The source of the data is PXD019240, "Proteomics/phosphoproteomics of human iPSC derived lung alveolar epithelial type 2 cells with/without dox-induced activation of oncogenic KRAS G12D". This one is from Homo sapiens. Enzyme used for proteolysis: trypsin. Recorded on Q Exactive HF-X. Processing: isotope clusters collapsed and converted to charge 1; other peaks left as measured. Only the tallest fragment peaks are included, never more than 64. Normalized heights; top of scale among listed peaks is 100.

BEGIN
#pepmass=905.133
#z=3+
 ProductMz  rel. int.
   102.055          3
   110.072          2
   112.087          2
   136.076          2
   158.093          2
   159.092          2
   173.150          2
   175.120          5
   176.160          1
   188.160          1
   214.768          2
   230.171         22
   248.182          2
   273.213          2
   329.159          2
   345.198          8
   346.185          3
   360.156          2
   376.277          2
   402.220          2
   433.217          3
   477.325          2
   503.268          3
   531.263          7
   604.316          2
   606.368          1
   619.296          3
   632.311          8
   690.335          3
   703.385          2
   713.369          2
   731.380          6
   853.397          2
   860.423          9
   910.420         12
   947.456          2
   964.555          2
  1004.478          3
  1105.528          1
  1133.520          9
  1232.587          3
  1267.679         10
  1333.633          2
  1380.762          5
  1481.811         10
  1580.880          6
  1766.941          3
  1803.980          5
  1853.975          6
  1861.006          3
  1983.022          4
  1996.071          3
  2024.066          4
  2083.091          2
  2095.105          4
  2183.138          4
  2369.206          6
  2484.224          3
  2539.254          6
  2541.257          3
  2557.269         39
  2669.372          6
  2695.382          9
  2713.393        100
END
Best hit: (+229.16)-DGETVESGEVTIK(+229.16)GYAWSGGGR
Estimated probability: 99%
Alternatives: none found
Modifications: a TMT 6/10/11-plex tag on the N-terminus and a TMT 6/10/11-plex tag on K13
Chemical formula: C112[13C]8H187N29[15N]2O40
Calculated mass: 2712.3761 Da
Backbone bonds with an ion: 19 of 21
Neutral mass: 2712.377 Da
Fragment matches: 175.120 (y1) | 346.185 (y4) | 433.217 (y5) | 619.296 (y6) | 690.335 (y7) | 853.397 (y8) | 910.420 (y9) | 1267.679 (y10) | 1380.762 (y11) | 1481.811 (y12) | 1580.880 (y13) | 1766.941 (y15) | 1853.975 (y16) | 1983.022 (y17) | 2183.138 (y19) | 2369.206 (y21) | 345.198 (b1) | 402.220 (b2) | 531.263 (b3) | 632.311 (b4) | 731.380 (b5) | 860.423 (b6) | 947.456 (b7) | 1004.478 (b8) | 1133.520 (b9) | 1232.587 (b10) | 1333.633 (b11) | 1803.980 (b13) | 1861.006 (b14) | 2024.066 (b15) | 2095.105 (b16) | 158.093 (y1-NH3) | 329.159 (y4-NH3) | 713.369 (b5-H2O) | 503.268 (a3) | 604.316 (a4) | 703.385 (a5) | 1105.528 (a9) | 1996.071 (a15) | 2713.393 (precursor) | 102.055 (Imm-E) | 112.087 (Imm-R-NH3) | 136.076 (Imm-Y) | 159.092 (Imm-W) | 230.171 (cleaved tag)